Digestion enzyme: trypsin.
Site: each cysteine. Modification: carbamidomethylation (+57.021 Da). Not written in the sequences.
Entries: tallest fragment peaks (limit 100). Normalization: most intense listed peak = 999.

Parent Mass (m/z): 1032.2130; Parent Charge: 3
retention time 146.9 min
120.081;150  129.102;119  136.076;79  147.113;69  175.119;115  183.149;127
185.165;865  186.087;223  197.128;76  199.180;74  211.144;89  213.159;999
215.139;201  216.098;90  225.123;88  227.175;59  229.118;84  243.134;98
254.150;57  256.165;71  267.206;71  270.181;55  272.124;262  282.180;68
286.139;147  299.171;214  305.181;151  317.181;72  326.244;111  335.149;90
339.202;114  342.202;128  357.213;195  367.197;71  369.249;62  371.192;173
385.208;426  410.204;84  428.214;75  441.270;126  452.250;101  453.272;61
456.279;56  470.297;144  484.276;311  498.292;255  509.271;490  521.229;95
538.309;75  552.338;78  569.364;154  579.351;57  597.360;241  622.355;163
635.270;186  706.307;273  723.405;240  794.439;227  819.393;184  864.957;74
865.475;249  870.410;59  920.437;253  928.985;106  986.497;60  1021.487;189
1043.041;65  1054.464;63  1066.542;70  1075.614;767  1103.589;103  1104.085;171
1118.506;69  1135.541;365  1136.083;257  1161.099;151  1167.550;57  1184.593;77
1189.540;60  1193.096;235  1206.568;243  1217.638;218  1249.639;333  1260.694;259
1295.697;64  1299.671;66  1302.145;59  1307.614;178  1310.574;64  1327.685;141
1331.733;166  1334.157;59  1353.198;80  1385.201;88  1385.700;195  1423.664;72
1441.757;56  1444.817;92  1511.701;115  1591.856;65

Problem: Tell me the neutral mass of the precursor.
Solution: 3093.617 Da, obtained as 3 × (m/z − 1.00728).

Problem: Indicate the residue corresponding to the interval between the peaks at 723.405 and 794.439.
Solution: The gap equals 71.034 and corresponds to alanine (A), which has a residue mass of 71.037.

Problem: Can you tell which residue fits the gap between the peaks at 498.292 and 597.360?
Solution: It works out to 99.068, which fits valine (V) (residue mass 99.068).

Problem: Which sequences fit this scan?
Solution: VLLDGVIDGQLDGAHM[Oxidation]LAGQPLAATIGFGTK
P(correct): 0.99
Close rivals: none found

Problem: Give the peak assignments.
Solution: imm F = 120.081; y1-H2O = 129.102; y1 = 147.113; int(PL-CO) = 183.149; a2 = 185.165; int(GQ) = 186.087; int(TI-H2O) = 197.128; int(LL-CO) = 199.180; int(PL) = 211.144; b2 = 213.159; int(TI) = 215.139; int(LL) = 227.175; int(LD) = 229.118; int(LAA) = 256.165; int(GVI) = 270.181; int(DGV) = 272.124; int(PLA) = 282.180; int(LDG) = 286.139; int(GQL) = 299.171; y3 = 305.181; b3 = 326.244; int(QPL) = 339.202; int(LLD) = 342.202; int(LAAT) = 357.213; int(LDGV) = 385.208; b4 = 441.270; y4 = 452.250; a5 = 470.297; b5 = 498.292; y5 = 509.271; y11++ = 538.309; a6 = 569.364; b6-H2O = 579.351; b6 = 597.360; y6 = 622.355; y7 = 723.405; y8 = 794.439; y17++ = 864.957; y9 = 865.475; y19++ = 928.985; y20++ = 986.497; y21++ = 1043.041; y11 = 1075.614; y24-CH4SO++ = 1161.099; y24-NH3++ = 1184.593; y24++ = 1193.096; y25-CH4SO++ = 1217.638; y25++ = 1249.639; y13 = 1260.694; y27++ = 1327.685; y14 = 1331.733; y28-CH4SO++ = 1353.198; y28++ = 1385.201; y28++ 13C = 1385.700; y15 = 1444.817; y16 = 1591.856